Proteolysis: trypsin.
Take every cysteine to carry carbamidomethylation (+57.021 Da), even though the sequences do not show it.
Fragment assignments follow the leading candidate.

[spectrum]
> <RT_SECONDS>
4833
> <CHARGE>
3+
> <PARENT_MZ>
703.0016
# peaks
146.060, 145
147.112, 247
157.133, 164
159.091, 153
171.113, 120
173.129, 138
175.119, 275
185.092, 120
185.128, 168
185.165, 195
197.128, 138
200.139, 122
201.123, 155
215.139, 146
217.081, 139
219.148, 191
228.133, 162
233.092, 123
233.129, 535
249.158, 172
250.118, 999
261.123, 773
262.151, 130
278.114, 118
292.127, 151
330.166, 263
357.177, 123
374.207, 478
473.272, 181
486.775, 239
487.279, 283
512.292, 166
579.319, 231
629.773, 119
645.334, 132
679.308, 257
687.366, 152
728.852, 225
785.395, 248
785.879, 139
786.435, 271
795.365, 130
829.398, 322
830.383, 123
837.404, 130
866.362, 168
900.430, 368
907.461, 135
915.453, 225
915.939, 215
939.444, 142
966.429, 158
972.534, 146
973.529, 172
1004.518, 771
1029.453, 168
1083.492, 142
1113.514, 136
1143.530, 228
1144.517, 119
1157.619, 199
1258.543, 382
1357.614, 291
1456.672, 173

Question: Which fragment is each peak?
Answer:
y1 +R: 175.119
y2 +S: 262.151
y4 +HI: 512.292
y7 +GME: 829.398
y8 +A: 900.430
y10 +NE: 1143.530
y11 +D: 1258.543
y11++: 629.773
y12 +V: 1357.614
y12++: 679.308
y13 +V: 1456.672
y13++: 728.852
y14++ +I: 785.395
y16++ +PY: 915.453
b2 +NY: 278.114
a2: 250.118
internal-PYI: 374.207
internal-PYIV: 473.272
internal-PYIVVD: 687.366

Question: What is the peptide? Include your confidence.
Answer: NYPYIVVDNEAGMEHISR 0.99

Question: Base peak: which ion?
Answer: The ion a2 accounts for m/z 250.118: the first 2 residues (NY), charge 1+, minus CO.